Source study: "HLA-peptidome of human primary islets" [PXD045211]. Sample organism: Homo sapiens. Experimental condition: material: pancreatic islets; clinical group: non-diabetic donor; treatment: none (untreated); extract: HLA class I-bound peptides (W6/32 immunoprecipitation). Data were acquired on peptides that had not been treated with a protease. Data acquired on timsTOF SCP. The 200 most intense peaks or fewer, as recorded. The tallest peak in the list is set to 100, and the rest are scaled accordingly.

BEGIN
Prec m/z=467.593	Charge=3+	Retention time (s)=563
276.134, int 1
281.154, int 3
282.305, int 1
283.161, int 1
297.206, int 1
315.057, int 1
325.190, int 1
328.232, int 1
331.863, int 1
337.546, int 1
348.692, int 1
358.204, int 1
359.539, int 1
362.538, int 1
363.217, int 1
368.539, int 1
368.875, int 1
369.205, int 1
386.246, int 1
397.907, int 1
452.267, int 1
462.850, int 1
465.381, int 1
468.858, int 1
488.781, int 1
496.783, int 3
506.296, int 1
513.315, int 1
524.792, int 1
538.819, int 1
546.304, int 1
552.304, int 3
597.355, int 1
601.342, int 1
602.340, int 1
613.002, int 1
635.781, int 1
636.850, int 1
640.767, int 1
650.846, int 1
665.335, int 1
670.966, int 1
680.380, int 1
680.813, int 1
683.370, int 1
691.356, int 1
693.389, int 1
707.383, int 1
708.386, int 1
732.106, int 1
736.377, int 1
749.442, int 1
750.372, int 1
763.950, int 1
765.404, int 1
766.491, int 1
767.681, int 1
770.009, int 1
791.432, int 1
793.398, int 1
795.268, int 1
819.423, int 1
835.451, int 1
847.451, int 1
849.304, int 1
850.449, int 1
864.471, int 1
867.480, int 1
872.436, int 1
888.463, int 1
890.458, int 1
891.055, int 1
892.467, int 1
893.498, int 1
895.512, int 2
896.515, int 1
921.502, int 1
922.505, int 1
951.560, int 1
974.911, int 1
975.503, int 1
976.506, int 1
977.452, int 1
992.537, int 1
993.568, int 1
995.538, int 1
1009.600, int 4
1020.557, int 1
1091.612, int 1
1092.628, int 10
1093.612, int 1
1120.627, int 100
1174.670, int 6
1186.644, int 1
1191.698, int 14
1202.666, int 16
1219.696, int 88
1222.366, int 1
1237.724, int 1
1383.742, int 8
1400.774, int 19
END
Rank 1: KAKGQPREPQVY
Conf.: high, 90%
Modifications: none
Backbone bonds with an ion: 8 of 11
Residues the ladder does not order: A2-K3, G4-Q5, P6-R7
Fragment matches: [(1120.63, "b10+"), (1219.70, "b11+"), (1400.77, "p+"), (1202.67, "b11-NH3+"), (1191.70, "a11+"), (1092.63, "a10+"), (552.30, "b10-NH3++"), (281.15, "y2+"), (496.78, "b9++"), (895.51, "b8+"), (992.54, "b9+"), (513.32, "b5+"), (707.38, "internal-PREPQV"), (325.19, "internal-PQV"), (708.39, "internal-PREPQV iso1"), (636.85, "y11++"), (749.44, "b7-NH3+"), (328.23, "b3+"), (766.49, "b7+"), (888.46, "y7+"), (896.52, "b8+ iso1")]